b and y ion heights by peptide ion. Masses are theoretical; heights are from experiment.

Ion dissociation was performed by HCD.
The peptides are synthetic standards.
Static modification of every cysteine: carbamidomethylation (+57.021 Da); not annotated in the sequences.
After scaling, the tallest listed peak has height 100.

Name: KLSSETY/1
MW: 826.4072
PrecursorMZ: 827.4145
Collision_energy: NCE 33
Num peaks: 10
182.081 28 y1
242.186 42 b2
283.129 75 y2
329.218 56 b3
412.171 7 y3
416.250 30 b4
545.293 100 b5
586.235 15 y5
646.341 92 b6
699.320 15 y6

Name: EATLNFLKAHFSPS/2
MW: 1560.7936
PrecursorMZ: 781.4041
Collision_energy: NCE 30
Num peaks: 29
201.087 11 b2
203.103 100 y2
290.135 25 y3
302.135 25 b3
415.219 3 b4
437.203 2 y4
529.262 3 b5
563.306 8 b10++
574.262 8 y5
630.840 3 y11++
636.840 5 b11++
645.299 7 y6
676.330 4 b6
680.356 12 b12++
681.364 6 y12++
716.883 1 y13++
728.883 2 b13++
773.394 12 y7
789.414 2 b7
886.478 11 y8
917.509 1 b8
988.546 5 b9
1033.547 10 y9
1125.605 6 b10
1147.589 15 y10
1260.674 4 y11
1272.674 6 b11
1359.706 9 b12
1361.721 2 y12

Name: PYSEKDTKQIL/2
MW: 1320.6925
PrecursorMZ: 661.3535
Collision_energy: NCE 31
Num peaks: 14
132.102 7 y1
245.186 26 y2
261.123 45 b2
348.155 15 b3
475.235 19 b8++
539.264 100 b9++
595.806 73 b10++
605.293 12 b5
612.827 11 y10++
720.320 18 b6
821.368 16 b7
949.463 28 b8
1061.584 34 y9
1077.521 23 b9

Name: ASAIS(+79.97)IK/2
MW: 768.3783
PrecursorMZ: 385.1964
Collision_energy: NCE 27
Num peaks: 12
147.113 70 y1
159.076 100 b2
230.114 3 b3
260.197 41 y2
306.162 9 y5++
349.678 13 y6++
427.195 28 y3
510.196 33 b5
540.279 28 y4
611.316 73 y5
623.280 4 b6
698.348 67 y6

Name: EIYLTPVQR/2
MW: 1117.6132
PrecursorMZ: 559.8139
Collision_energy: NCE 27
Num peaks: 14
175.119 4 y1
243.134 27 b2
250.153 4 y4++
300.677 4 y5++
303.178 2 y2
402.246 2 y3
406.197 18 b3
438.751 4 y7++
499.299 100 y4
519.281 4 b4
600.346 87 y5
620.329 3 b5
713.430 40 y6
876.494 59 y7

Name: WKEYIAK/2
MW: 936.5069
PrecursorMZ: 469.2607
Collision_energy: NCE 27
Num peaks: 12
147.113 22 y1
218.150 23 y2
315.182 7 b2
331.234 6 y3
376.221 7 y6++
444.224 4 b3
494.297 14 y4
607.287 3 b4
623.340 100 y5
720.372 5 b5
751.435 49 y6
791.409 6 b6

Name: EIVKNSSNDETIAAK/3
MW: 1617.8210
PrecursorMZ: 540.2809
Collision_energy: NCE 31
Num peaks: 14
147.113 66 y1
218.150 38 y2
243.134 41 b2
289.187 68 y3
402.271 42 y4
431.219 13 y8++
503.319 100 y5
632.361 76 y6
639.320 89 y12++
688.854 87 y13++
747.388 79 y7
861.431 39 y8
948.463 32 y9
1035.495 60 y10